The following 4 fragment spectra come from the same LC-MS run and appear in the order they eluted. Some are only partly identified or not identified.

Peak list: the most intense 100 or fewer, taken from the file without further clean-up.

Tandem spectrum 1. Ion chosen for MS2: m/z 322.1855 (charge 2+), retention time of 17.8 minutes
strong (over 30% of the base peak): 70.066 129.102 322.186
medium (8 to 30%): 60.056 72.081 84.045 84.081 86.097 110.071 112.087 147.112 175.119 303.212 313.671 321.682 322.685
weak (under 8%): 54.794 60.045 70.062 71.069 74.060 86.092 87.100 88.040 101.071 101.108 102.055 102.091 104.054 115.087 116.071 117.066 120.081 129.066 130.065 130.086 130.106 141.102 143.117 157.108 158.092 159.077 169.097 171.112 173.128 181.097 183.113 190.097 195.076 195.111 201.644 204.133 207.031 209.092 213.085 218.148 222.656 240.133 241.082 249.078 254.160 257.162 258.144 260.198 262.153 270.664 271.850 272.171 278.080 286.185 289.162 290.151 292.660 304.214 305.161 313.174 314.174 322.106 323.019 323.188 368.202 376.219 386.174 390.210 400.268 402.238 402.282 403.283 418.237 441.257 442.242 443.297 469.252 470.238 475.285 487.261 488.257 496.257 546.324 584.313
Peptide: unknown

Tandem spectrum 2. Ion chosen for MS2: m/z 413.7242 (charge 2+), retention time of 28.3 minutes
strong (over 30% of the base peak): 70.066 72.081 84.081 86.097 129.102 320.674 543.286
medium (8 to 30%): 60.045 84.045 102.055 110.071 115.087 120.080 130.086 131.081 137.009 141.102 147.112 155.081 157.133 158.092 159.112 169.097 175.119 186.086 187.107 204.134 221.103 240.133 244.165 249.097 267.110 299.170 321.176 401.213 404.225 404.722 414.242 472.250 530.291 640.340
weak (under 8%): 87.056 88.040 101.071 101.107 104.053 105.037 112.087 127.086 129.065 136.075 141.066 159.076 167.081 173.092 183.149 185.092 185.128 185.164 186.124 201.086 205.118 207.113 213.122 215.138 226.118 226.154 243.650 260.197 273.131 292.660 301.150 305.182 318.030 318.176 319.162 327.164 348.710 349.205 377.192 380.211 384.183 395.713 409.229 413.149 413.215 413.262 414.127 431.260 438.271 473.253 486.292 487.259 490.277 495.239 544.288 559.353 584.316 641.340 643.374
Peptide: VSPAAPER (likely)
Ions assigned: 60.05 -> imm S | 70.07 -> imm P | 72.08 -> imm V | 84.05 -> imm E-H2O | 102.06 -> imm E | 112.09 -> imm R-NH3 | 158.09 -> y1-NH3 | 159.11 -> a2 | 169.10 -> b2-H2O | 175.12 -> y1 | 187.11 -> b2 | 240.13 -> PAA internal | 320.67 -> y6++ | 321.18 -> y6++ M+1 | 327.16 -> SPAA internal | 384.18 -> y3-NH3 | 401.21 -> y3 | 404.72 -> parent-H2O++ | 472.25 -> y4 | 473.25 -> y4 M+1 | 543.29 -> y5 | 544.29 -> y5 M+1 | 640.34 -> y6 | 641.34 -> y6 M+1

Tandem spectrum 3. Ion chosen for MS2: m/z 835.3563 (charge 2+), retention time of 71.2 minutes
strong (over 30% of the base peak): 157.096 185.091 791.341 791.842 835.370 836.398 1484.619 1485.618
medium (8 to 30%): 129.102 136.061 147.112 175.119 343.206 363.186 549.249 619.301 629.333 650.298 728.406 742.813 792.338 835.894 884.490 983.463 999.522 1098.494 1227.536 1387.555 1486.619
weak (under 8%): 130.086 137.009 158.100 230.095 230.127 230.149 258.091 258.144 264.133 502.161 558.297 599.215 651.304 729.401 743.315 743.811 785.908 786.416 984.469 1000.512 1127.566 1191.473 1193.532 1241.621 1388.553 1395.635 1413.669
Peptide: no peptide assigned

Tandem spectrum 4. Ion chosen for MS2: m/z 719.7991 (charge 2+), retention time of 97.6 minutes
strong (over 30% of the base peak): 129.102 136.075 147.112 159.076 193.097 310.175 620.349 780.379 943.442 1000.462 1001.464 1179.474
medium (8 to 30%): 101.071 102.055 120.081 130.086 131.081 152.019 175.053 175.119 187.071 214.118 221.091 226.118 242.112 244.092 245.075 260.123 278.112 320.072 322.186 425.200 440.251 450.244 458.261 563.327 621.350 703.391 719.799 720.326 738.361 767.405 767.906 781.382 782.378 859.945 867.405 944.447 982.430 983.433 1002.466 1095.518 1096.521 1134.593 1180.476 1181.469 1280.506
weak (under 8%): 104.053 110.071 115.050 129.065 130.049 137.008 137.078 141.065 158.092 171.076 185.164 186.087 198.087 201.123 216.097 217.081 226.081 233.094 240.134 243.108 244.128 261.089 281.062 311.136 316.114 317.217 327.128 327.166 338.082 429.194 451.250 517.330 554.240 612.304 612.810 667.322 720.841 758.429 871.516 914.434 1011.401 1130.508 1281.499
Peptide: unassigned
A peptide near this m/z would explain some peaks: TDKLDEALEDYK/2 at m/z 720.35, with 147.11 -> y1 | 217.08 -> b2 | 310.18 -> y2 | 425.20 -> y3 | 458.26 -> b4 | 867.41 -> y7 | 982.43 -> y8 | 1095.52 -> y9

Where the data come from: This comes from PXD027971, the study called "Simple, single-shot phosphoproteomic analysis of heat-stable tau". Organisms in this study: Macaca mulatta and Rattus norvegicus. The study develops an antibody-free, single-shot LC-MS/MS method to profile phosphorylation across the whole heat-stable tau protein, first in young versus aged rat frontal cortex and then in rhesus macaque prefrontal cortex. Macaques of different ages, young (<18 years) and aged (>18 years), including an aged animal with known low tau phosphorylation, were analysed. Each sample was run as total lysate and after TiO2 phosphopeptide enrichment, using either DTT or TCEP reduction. Recorded for this sample: material: dorsolateral prefrontal cortex; time: 25.3 years of age; age group: aged; extract: heat-stable fraction, total lysate (unenriched). For digestion, trypsin was used. Note that the instrument was Q Exactive.